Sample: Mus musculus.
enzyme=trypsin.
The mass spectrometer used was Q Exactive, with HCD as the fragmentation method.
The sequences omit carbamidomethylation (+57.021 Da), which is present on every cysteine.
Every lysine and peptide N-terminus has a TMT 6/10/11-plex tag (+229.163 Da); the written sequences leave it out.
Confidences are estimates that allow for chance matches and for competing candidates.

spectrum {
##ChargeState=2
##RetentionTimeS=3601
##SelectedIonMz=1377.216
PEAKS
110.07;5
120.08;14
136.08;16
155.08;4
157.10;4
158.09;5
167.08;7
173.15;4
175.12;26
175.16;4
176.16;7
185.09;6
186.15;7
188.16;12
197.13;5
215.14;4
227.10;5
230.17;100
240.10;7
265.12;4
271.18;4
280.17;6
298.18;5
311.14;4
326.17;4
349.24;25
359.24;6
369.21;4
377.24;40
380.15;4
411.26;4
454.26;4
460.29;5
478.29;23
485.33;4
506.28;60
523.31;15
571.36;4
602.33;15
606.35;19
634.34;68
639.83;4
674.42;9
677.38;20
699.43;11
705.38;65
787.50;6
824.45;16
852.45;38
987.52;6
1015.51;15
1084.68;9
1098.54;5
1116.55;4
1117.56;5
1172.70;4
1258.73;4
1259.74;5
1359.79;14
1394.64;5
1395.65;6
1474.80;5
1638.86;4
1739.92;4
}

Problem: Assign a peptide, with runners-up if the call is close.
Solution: FEQAFYTYDTSSPSILTLTAIR
Posterior probability: 99%
Could also be: none

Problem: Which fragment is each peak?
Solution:
  230.17 cleaved tag
  634.34 b3
  705.38 b4
  506.28 b2
  377.24 b1
  852.45 b5
  175.12 y1
  349.24 a1
  478.29 a2
  677.38 a4
  606.35 a3
  824.45 a5
  136.08 imm(Y)
  1015.51 b6
  1359.79 y13
  120.08 imm(F)
  674.42 y6
  1084.68 y10
  167.08 int(SP-18)
  787.50 y7
  185.09 int(SP)
  359.24 y3
  987.52 a6
  1395.65 b9 M+1
  280.17 int(PSI-18)
  1098.54 b7-18
  158.09 y1-17
  1117.56 b7 M+1
  1394.64 b9
  298.18 int(PSI)
  1259.74 y12 M+1
  197.13 int(LT-18)
  1474.80 y14
  460.29 y4
  1258.73 y12
  411.26 int(PSIL)
  157.10 int(SP-28)
  1116.55 b7
  215.14 int(LT)
  380.15 int(TYD)
  271.18 y2-17
  265.12 int(YT)